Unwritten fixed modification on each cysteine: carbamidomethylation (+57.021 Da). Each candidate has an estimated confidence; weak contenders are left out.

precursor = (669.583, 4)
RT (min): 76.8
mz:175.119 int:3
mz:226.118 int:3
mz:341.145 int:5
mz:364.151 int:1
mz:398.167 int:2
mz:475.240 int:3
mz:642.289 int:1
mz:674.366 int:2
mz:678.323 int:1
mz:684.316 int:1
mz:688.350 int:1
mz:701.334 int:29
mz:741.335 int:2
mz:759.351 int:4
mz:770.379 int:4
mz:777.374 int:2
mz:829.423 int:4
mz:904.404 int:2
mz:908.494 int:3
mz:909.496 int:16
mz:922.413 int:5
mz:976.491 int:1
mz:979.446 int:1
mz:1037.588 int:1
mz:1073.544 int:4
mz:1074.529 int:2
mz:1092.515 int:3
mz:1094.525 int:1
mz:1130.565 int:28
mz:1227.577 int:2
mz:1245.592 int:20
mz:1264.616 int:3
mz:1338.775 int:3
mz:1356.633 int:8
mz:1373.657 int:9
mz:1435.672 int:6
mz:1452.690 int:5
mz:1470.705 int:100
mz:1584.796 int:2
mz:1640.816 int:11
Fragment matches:
175.119 → y1
226.118 → int. PQ
341.145 → int. PQD
364.151 → int. AEY
398.167 → int. PQDG
475.240 → y3
642.289 → int. PQDGPF
678.323 → y11-H2O^2
684.316 → y5-NH3
701.334 → y5
741.335 → b7-H2O
759.351 → b7
829.423 → y6
904.404 → b8-H2O
922.413 → b8
976.491 → y7
1073.544 → y8
1092.515 → b10
1130.565 → y9
1227.577 → y10-H2O
1245.592 → y10
1356.633 → y11-NH3
1373.657 → y11
1452.690 → y12-H2O
1470.705 → y12
1640.816 → y14
Peptide call: LTSEQAEYLGIPQDGPFKPEHYR
Certainty: 99%
Calculated mass: 2674.3027 Da | Matched intensity: 84% | Cleavages seen: 14 of 22 | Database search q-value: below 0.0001 | Neutral mass: 2674.303 Da

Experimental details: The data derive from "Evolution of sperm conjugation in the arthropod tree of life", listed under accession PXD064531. Experimental condition: organism: Cuerna striata; material: spermatostyles (pooled from several males); extract: SDS-PAGE gel slice, in-gel tryptic digest; fraction: gel slice 2. Proteolysis: trypsin. Instrument = Orbitrap Fusion Lumos.